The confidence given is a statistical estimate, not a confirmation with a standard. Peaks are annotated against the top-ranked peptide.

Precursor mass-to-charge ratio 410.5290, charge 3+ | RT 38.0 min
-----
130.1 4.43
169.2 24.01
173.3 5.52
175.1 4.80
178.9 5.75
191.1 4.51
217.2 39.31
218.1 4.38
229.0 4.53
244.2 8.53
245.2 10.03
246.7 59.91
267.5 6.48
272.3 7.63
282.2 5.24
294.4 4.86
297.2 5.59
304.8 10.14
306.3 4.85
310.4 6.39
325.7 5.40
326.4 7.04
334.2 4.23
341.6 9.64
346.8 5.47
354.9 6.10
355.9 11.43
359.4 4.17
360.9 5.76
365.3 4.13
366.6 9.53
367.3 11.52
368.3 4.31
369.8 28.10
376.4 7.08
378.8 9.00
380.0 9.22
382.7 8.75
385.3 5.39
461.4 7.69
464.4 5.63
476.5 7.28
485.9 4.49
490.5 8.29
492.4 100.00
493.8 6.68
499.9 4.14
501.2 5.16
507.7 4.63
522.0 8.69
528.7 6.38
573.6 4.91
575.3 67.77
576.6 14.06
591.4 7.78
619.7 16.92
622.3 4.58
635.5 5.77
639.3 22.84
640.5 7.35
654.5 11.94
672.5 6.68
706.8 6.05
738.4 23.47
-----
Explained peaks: y1 = 175.1 | y4^2+ = 246.7 | b6^2+ = 369.8 | y4 = 492.4 | y5 = 591.4 | b5 = 639.3 | b6 = 738.4
Candidate: EHDWAVPYGR
P(correct): 90%
Calculated mass: 1228.5625 Da; Explained intensity: 33%; Protein: Amine oxidase (IL4I1, A0A8D0TQD1); Protein positions: 480-489; Observed mass: 1228.565 Da; Order not shown by the fragments: E1-A5, P7-G9

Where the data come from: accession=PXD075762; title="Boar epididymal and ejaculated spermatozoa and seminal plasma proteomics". The sample originates from Sus scrofa domesticus. Enzymatic digestion was performed using trypsin. Mass spectrometer: LTQ Orbitrap Velos. Fragmentation method: CID. Fragment masses are of low resolution, good to about 0.5 m/z.